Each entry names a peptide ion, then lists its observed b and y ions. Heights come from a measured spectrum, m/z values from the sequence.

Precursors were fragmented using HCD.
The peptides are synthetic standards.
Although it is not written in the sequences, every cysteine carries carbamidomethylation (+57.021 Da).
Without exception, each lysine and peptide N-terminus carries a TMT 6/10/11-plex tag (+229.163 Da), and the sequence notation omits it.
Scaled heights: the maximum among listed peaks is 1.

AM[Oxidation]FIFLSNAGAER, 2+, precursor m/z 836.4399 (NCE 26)
• 175.119 <1.00> y1
• 301.207 <0.64> b1
• 304.162 <0.10> y2
• 432.220 <0.13> y4
• 448.243 <0.29> b2
• 503.257 <0.12> y5
• 595.311 <0.24> b3
• 617.300 <0.13> y6
• 704.332 <0.49> y7
• 708.395 <0.52> b4
• 817.416 <0.28> y8
• 855.464 <0.32> b5
• 964.485 <0.74> y9
• 968.548 <0.37> b6
• 1055.580 <0.12> b7
• 1077.569 <0.41> y10
• 1169.623 <0.16> b8
• 1224.637 <0.29> y11
• 1240.660 <0.20> b9
• 1297.681 <0.10> b10
• 1371.673 <0.23> y12
• 1497.761 <0.40> b12

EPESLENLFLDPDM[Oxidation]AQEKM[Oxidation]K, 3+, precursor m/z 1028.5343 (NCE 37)
• 359.213 <1.00> b1
• 376.276 <0.27> y1
• 440.788 <0.04> y3 2+
• 456.266 <0.06> b2
• 523.311 <0.04> y2
• 585.308 <0.32> b3
• 604.857 <0.05> y6 2+
• 672.340 <0.32> b4
• 678.375 <0.07> y7 2+
• 784.415 <0.18> y9 2+
• 785.424 <0.34> b5
• 914.467 <0.37> b6
• 1009.612 <0.04> y4
• 1028.510 <0.83> b7
• 1141.594 <0.27> b8
• 1288.662 <0.13> b9
• 1401.746 <0.07> b10
• 1516.773 <0.21> b11

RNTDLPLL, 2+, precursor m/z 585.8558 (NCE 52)
• 132.102 <0.02> y1
• 245.186 <0.04> y2
• 342.239 <0.01> y3
• 358.698 <1.00> b4 2+
• 386.271 <0.08> b1
• 415.240 <0.02> b5 2+
• 463.766 <0.01> b6 2+
• 500.314 <0.02> b2
• 601.362 <0.04> b3
• 716.389 <0.31> b4
• 829.473 <0.01> b5

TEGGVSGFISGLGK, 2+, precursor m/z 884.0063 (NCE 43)
• 331.218 <0.51> b1
• 376.276 <0.80> y1
• 433.297 <1.00> y2
• 460.260 <0.66> b2
• 517.282 <0.43> b3
• 546.381 <0.22> y3
• 574.303 <1.00> b4
• 603.403 <0.52> y4
• 673.372 <0.51> b5
• 690.435 <0.60> y5
• 760.404 <0.36> b6
• 803.519 <0.30> y6
• 817.425 <0.71> b7
• 950.587 <0.12> y7
• 964.494 <0.68> b8
• 1007.609 <0.22> y8
• 1077.578 <0.11> b9
• 1094.641 <0.31> y9
• 1164.610 <0.14> b10
• 1221.631 <0.11> b11

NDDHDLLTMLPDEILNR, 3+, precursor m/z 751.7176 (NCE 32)
• 175.119 <0.03> y1
• 289.162 <0.01> y2
• 356.167 <0.06> b4 2+
• 402.246 <0.03> y3
• 413.680 <1.00> b5 2+
• 428.730 <0.10> y7 2+
• 459.240 <0.04> b2
• 470.222 <0.67> b6 2+
• 485.272 <0.02> y8 2+
• 515.330 <0.05> y4
• 526.764 <0.28> b7 2+
• 574.267 <0.07> b3
• 577.288 <0.29> b8 2+
• 642.808 <0.07> b9 2+
• 644.373 <0.14> y5
• 699.350 <0.02> b10 2+
• 711.326 <0.03> b4
• 759.400 <0.07> y6
• 826.353 <0.07> b5
• 840.443 <0.01> y14 2+
• 856.452 <0.83> y7
• 939.437 <0.04> b6
• 969.536 <0.18> y8
• 1052.521 <0.03> b7
• 1100.577 <0.14> y9
• 1201.625 <0.22> y10
• 1284.609 <0.01> b9
• 1314.709 <0.07> y11
• 1397.693 <0.01> b10
• 1427.793 <0.01> y12

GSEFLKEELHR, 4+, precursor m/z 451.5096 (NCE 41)
• 156.593 <0.04> y2 2+
• 175.119 <0.35> y1
• 213.135 <0.01> y3 2+
• 287.192 <0.09> b1
• 312.178 <0.14> y2
• 374.224 <0.30> b2
• 425.262 <0.17> y3
• 477.272 <0.01> y9 3+
• 503.266 <1.00> b3
• 520.806 <0.26> y6 2+
• 554.305 <0.11> y4
• 560.842 <0.09> b6 2+
• 577.348 <0.10> y7 2+
• 625.363 <0.02> b7 2+
• 650.335 <0.36> b4
• 650.882 <0.02> y8 2+
• 683.347 <0.12> y5
• 763.419 <0.02> b5

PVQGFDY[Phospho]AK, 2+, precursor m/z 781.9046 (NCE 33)
• 327.223 <0.05> b1
• 376.276 <0.66> y1
• 426.291 <1.00> b2
• 447.313 <0.22> y2
• 554.350 <0.76> b3
• 611.371 <0.23> b4
• 690.343 <0.58> y3
• 758.440 <0.16> b5
• 805.369 <0.20> y4
• 873.467 <0.51> b6
• 952.438 <0.10> y5
• 1009.459 <0.35> y6
• 1116.496 <0.07> b7
• 1187.534 <0.08> b8
• 1236.586 <0.07> y8

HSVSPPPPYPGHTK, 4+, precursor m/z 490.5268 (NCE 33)
• 184.118 <0.02> b1 2+
• 227.634 <0.06> b2 2+
• 277.168 <0.04> b3 2+
• 307.695 <0.06> y3 2+
• 320.684 <0.14> b4 2+
• 336.206 <0.02> y4 2+
• 367.229 <0.15> b1
• 369.211 <0.15> b5 2+
• 375.880 <0.09> y8 3+
• 376.276 <0.11> y1
• 384.732 <0.31> y5 2+
• 408.231 <0.12> y9 3+
• 417.737 <0.03> b6 2+
• 440.582 <0.11> y10 3+
• 454.261 <0.20> b2
• 466.264 <0.06> y6 2+
• 477.323 <0.14> y2
• 514.790 <0.16> y7 2+
• 553.330 <0.15> b3
• 563.316 <1.00> y8 2+
• 611.843 <0.44> y9 2+
• 614.382 <0.03> y3
• 640.362 <0.30> b4
• 660.369 <0.10> y10 2+
• 671.404 <0.03> y4
• 768.457 <0.17> y5
• 931.520 <0.01> y6
• 1028.573 <0.05> y7
• 1125.625 <0.03> y8

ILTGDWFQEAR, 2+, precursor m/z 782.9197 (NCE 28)
• 175.119 <0.15> y1
• 246.156 <0.42> y2
• 343.254 <0.58> b1
• 375.199 <0.03> y3
• 456.338 <0.26> b2
• 503.257 <0.05> y4
• 557.386 <0.12> b3
• 614.407 <0.04> b4
• 650.326 <0.03> y5
• 729.434 <0.91> b5
• 836.405 <1.00> y6
• 915.514 <0.15> b6
• 951.432 <0.03> y7
• 1008.453 <0.13> y8
• 1062.582 <0.12> b7
• 1109.501 <0.26> y9
• 1222.585 <0.44> y10
• 1319.683 <0.30> b9
• 1390.720 <0.09> b10

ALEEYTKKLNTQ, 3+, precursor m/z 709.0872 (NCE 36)
• 147.076 <0.25> y1
• 248.124 <0.25> y2
• 301.207 <1.00> b1
• 414.291 <0.38> b2
• 543.334 <0.38> b3
• 645.911 <0.12> y7 2+
• 647.376 <0.12> b7 2+
• 672.377 <0.38> b4
• 727.443 <0.25> y8 2+
• 791.964 <0.12> y9 2+
• 856.485 <0.12> y10 2+
• 913.027 <0.25> y11 2+

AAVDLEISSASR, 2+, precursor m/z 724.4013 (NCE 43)
• 175.119 <0.61> y1
• 262.151 <0.10> y2
• 301.207 <0.57> b1
• 333.188 <0.11> y3
• 372.244 <0.51> b2
• 420.220 <0.10> y4
• 471.313 <0.18> b3
• 507.252 <0.13> y5
• 586.340 <1.00> b4
• 620.336 <0.25> y6
• 699.424 <0.30> b5
• 749.379 <0.06> y7
• 828.466 <0.74> b6
• 862.463 <0.65> y8
• 977.490 <0.13> y9
• 1028.583 <0.04> b8
• 1076.558 <0.08> y10
• 1147.595 <0.09> y11